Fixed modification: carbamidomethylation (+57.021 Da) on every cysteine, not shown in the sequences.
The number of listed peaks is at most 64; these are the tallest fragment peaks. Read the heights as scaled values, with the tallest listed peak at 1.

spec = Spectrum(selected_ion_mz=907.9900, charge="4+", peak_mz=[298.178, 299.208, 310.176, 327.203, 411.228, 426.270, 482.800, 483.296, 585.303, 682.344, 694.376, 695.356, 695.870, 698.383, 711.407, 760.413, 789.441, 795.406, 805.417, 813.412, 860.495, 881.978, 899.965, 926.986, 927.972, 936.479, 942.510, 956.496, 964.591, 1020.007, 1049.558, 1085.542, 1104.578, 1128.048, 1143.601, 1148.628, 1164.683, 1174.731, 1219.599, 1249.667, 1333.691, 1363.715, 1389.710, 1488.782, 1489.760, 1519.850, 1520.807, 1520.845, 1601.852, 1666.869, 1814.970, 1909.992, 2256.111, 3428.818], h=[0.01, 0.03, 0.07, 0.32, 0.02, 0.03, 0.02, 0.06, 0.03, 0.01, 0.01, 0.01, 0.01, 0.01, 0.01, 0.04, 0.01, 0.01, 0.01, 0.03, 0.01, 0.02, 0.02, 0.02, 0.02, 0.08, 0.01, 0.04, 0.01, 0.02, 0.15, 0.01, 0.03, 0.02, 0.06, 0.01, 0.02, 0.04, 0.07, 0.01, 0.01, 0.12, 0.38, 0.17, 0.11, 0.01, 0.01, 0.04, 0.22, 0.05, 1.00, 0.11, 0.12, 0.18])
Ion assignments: [(298.178, "b3"), (411.228, "y6²⁺"), (482.800, "b9²⁺"), (760.413, "y13²⁺"), (860.495, "b16²⁺"), (926.986, "y15²⁺"), (936.479, "y7"), (964.591, "b9"), (1020.007, "y17²⁺"), (1049.558, "y8"), (1128.048, "y19²⁺"), (1143.601, "y30³⁺"), (1148.628, "y9"), (1249.667, "y10"), (1363.715, "y11"), (1666.869, "y14"), (1814.970, "p²⁺"), (1909.992, "y16"), (3428.818, "y30")]
Peptide matches:
* SLPALKRPTISPLSEEGWFGVNTVIDKEEFIR	fairly high
PTMs: none; Calculated monoisotopic mass: 3627.9301 Da; Precursor error: +0.2 ppm; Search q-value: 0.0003; Protein: ATP phosphoribosyltransferase (hisG, A0A060HMB2); Location: 266-297; Precursor neutral mass: 3627.931 Da; Stretches of unproven order: S1-L2, A4-T9, I10-L13, S14-E15, G20-V21, K27-R32

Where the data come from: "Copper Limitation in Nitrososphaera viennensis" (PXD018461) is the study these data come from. The sample derives from Nitrososphaera viennensis EN76. Recorded for this sample: strain: EN76; material: cells; treatment: copper limitation (TETA chelator); time: 13 days; extract: TRIzol protein extract. Proteolysis: trypsin. Instrument for these spectra: Q Exactive Plus. Multiply charged fragments may be listed at their singly charged m/z, since the data were charge-deconvoluted.